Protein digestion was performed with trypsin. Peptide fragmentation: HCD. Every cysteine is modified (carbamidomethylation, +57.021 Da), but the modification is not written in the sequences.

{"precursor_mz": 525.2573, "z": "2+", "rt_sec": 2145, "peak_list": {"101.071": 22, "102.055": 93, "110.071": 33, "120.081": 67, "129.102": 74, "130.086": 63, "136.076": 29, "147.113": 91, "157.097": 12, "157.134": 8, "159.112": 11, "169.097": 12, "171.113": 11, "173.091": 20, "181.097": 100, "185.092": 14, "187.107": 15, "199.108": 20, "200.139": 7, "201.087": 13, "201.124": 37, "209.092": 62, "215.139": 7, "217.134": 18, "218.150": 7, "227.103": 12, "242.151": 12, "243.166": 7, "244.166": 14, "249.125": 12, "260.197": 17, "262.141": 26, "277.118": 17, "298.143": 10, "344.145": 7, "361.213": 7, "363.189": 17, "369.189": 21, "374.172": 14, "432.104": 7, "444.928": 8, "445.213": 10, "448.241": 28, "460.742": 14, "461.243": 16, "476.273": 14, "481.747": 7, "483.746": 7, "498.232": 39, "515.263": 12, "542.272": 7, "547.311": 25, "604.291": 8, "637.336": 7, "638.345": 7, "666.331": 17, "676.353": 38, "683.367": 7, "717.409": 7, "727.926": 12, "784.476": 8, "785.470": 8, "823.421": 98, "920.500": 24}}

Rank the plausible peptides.
[+42.0106]-SPFEVSVDK [highly likely]

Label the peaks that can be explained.
m/z 823.421: y7
m/z 102.055: a1
m/z 147.113: y1
m/z 129.102: y1-H2O
m/z 120.081: imm F
m/z 130.086: y1-NH3
m/z 209.092: b2-H2O
m/z 676.353: y6
m/z 448.241: y4
m/z 262.141: y2
m/z 547.311: y5
m/z 199.108: a2
m/z 277.118: FE internal
m/z 461.243: y8++ iso1
m/z 187.107: VS internal
m/z 460.742: y8++
m/z 374.172: b3
m/z 227.103: b2
m/z 249.125: FE-CO internal
m/z 169.097: VS-H2O internal
m/z 159.112: VS-CO internal
m/z 361.213: y3

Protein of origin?
Filamin-B (FLNB, O75369), residues 341 to 349.

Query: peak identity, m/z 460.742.
Ion: y8++. m/z: 460.742. Corresponds to the last 8 residues (PFEVSVDK), charge 2+.

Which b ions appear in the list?
b2 and b3.

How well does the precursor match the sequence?
Taking 525.2611 as the calculated m/z, the error equals -7.3 ppm.